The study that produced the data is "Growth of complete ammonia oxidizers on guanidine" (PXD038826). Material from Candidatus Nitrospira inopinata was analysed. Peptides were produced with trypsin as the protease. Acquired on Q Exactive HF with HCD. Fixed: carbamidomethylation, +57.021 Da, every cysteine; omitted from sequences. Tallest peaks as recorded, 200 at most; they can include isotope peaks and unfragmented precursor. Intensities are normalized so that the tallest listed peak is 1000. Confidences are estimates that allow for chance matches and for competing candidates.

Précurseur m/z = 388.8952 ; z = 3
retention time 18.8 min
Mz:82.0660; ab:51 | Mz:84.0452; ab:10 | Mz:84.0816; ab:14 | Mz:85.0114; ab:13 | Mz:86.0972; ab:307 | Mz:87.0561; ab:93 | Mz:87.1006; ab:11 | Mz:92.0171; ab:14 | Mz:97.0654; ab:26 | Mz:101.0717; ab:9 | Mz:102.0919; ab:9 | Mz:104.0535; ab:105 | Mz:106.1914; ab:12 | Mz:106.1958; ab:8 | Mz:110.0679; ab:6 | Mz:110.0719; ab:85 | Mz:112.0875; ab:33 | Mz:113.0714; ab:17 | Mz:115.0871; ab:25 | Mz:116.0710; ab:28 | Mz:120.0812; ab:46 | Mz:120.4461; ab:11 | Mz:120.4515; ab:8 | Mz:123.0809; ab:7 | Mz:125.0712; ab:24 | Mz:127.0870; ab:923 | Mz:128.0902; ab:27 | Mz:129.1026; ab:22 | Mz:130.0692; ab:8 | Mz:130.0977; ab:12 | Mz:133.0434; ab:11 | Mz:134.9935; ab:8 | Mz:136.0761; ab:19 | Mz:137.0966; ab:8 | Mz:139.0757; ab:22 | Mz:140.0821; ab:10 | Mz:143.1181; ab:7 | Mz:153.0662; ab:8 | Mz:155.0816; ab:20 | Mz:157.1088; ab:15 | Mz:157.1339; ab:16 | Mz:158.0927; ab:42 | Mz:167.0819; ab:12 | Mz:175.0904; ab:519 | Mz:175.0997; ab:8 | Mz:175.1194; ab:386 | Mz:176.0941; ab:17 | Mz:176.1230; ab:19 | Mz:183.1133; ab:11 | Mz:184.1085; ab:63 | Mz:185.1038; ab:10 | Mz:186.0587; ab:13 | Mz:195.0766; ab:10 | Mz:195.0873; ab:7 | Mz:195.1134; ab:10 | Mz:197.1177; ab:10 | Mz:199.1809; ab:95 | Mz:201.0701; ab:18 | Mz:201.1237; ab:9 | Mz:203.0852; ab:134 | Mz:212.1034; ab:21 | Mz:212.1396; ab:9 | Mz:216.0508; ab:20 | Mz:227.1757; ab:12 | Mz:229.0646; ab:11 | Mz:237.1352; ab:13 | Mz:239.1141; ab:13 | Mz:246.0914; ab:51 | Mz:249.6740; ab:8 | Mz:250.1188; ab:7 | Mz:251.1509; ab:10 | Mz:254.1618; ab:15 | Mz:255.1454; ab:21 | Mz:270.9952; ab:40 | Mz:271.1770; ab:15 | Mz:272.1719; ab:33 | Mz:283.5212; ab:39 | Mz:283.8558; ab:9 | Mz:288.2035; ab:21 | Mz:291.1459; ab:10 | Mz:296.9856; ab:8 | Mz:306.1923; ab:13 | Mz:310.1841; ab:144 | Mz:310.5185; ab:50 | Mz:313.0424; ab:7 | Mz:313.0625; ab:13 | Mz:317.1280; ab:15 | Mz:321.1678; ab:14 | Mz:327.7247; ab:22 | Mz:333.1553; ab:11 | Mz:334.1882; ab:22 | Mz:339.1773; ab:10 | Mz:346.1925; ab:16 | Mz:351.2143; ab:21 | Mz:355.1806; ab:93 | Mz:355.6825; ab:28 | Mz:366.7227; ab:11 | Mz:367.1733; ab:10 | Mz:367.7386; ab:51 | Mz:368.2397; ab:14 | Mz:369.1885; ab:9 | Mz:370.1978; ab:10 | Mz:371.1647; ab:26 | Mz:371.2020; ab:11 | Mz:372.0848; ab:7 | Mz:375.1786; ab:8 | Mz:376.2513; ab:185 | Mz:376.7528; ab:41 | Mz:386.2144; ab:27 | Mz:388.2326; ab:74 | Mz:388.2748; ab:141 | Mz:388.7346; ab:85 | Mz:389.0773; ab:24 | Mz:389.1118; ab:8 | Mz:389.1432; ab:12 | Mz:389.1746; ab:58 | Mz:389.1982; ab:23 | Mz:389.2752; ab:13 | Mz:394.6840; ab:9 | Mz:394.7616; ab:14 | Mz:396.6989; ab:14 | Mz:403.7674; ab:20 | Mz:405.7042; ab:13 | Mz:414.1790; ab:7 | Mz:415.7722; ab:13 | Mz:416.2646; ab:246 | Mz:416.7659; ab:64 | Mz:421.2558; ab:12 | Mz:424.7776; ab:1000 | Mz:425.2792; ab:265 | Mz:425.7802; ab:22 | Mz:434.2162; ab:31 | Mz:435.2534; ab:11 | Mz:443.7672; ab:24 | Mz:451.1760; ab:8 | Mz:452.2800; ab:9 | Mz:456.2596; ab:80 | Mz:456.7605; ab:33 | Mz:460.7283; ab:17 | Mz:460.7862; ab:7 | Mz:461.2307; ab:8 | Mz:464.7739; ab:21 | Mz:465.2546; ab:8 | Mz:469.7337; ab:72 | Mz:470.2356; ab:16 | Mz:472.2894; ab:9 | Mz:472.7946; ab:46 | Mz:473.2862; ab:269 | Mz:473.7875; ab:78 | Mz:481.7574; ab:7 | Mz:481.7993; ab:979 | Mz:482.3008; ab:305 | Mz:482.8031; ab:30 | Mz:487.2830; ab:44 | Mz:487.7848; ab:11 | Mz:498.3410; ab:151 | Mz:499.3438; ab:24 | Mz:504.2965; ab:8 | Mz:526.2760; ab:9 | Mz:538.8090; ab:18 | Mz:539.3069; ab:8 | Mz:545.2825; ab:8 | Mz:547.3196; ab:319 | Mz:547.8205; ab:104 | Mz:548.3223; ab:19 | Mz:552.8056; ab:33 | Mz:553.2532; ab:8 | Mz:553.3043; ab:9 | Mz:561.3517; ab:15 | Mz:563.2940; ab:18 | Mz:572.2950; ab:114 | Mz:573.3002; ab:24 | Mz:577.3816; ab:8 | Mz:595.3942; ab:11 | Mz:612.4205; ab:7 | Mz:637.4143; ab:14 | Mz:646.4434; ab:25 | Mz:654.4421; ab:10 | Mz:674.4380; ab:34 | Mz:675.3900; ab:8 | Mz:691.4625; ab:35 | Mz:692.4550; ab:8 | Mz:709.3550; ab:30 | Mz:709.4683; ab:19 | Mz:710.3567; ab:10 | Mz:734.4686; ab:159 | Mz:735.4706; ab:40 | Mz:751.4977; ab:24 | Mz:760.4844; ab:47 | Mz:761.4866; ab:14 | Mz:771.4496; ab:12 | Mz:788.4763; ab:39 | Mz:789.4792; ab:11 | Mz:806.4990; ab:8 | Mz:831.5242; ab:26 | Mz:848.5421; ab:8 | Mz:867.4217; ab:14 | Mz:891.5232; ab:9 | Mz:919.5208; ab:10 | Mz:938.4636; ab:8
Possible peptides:
- AMNPPRPLIR - 0.99
Modifications: none | Chemical formula: C51H89N17O12S | Calculated monoisotopic mass: 1163.6597 Da | Precursor mass error: +3.5 ppm | Intensity explained: 63% | Backbone bonds with an ion: 8 of 9 | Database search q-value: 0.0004 | Protein match: Haem-binding uptake Tiki superfamily ChaN domain-containing protein (NITINOP_0884, A0A0S4KN31) | Location: 169-178 | Organism: Candidatus Nitrospira | Order not fixed by the main ion series: P7-L8
Assigned peaks:
424.7776 y7^2+
481.7993 y8^2+
175.0904 a2
175.1194 y1
547.3196 y9^2+
86.0972 imm(L/I)
482.3008 y8^2+ 13C
473.2862 y8-NH3^2+
425.2792 y7^2+ 13C
416.2646 y7-NH3^2+
376.2513 y6^2+
734.4686 y6-NH3
498.3410 y4
203.0852 b2
104.0535 imm(M)
547.8205 y9^2+ 13C
199.1809 internal-LI-CO
87.0561 imm(N)
473.7875 y8-NH3^2+ 13C
416.7659 y7-NH3^2+ 13C
184.1085 internal-NP-CO
246.0914 internal-MN
367.7386 y6-NH3^2+
158.0927 y1-NH3
376.7528 y6^2+ 13C
735.4706 y6-NH3 13C
283.5212 y7^3+
674.4380 internal-PPRPLI
112.0875 imm(R-NH3)
482.8031 y8^2+ 13C2
831.5242 y7-NH3
751.4977 y6
499.3438 y4 13C
327.7247 y5^2+
425.7802 y7^2+ 13C2
288.2035 y2
212.1034 internal-NP
351.2143 internal-PPR
176.1230 y1 13C
548.3223 y9^2+ 13C2
538.8090 y9-NH3^2+
176.0941 a2 13C
561.3517 internal-PPRPL
271.1770 y2-NH3
157.1088 y1-H2O
254.1618 internal-PR
317.1280 b3
637.4143 y5-NH3
368.2397 y6-NH3^2+ 13C
227.1757 internal-LI
87.1006 imm(L/I) 13C
654.4421 y5
195.1134 internal-PP
283.8558 y7^3+ 13C
577.3816 internal-PRPLI
848.5421 y7
465.2546 internal-NPPR
539.3069 y9-NH3^2+ 13C
249.6740 y4^2+
414.1790 b4